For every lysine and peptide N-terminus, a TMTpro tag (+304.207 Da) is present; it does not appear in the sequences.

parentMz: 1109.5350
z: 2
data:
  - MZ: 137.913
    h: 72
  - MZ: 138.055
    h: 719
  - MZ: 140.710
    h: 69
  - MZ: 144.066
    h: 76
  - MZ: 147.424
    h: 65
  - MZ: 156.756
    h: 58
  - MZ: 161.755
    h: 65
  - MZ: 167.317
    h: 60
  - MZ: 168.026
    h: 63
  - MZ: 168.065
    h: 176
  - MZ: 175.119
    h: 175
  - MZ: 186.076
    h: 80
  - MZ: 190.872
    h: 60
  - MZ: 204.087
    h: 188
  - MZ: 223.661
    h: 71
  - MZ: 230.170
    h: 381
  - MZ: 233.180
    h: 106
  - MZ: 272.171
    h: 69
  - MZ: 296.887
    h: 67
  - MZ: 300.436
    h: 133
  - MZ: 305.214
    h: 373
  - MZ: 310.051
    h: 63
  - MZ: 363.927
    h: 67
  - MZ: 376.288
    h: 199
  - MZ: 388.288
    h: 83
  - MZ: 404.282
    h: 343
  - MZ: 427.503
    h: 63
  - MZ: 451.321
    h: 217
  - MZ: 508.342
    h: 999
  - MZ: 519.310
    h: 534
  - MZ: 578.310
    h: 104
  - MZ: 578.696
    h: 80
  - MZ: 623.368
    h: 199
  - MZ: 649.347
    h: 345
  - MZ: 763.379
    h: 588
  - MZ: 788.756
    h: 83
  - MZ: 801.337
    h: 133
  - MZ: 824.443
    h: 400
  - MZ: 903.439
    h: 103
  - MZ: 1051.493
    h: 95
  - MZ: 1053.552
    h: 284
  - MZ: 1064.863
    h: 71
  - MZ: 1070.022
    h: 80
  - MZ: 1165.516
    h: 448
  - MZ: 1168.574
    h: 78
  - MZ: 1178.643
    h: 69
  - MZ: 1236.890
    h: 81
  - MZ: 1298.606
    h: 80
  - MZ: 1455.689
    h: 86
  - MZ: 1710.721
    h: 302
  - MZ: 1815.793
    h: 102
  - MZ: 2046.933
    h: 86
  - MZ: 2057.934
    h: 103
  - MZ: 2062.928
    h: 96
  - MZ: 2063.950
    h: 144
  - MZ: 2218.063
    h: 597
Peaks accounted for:
mz,ion
508.342,y2
2218.063,precursor
763.379,b4
519.310,b2
1165.516,b8
824.443,y5
305.214,cleaved tag
404.282,b1
1710.721,b13
1053.552,y7
451.321,y1
623.368,y3
376.288,a1
903.439,b6-H2O
1455.689,y11
1168.574,y8
Likeliest peptide: VDEDSAEDTQSNDGK, probability 0.99
Mods: only the fixed ones
Calculated monoisotopic mass: 2217.0530 Da
Mass error: +1.1 ppm
Bond coverage: 9 of 14
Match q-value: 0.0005
Source protein: STE20-like serine/threonine-protein kinase (SLK, Q9H2G2)
Location: 561-575
Organism: Homo sapiens
Observed mass: 2217.055 Da
Residues the ladder does not order: E3-D4, S5-E7, T9-Q10, S11-N12

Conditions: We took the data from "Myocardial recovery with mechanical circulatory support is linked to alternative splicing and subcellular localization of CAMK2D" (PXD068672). Species sampled: Homo sapiens. The study looks for molecular signatures of myocardial recovery after left ventricular assist device (LVAD) support in heart failure. Paired pre- and post-LVAD left ventricular samples from responders and non-responders, plus non-failing control hearts, were profiled by TMTpro quantitative proteomics and phosphoproteomics. Proteolysis: trypsin. Note that the instrument was Q Exactive HF-X. Multiply charged fragments may be listed at their singly charged m/z, since the data were charge-deconvoluted.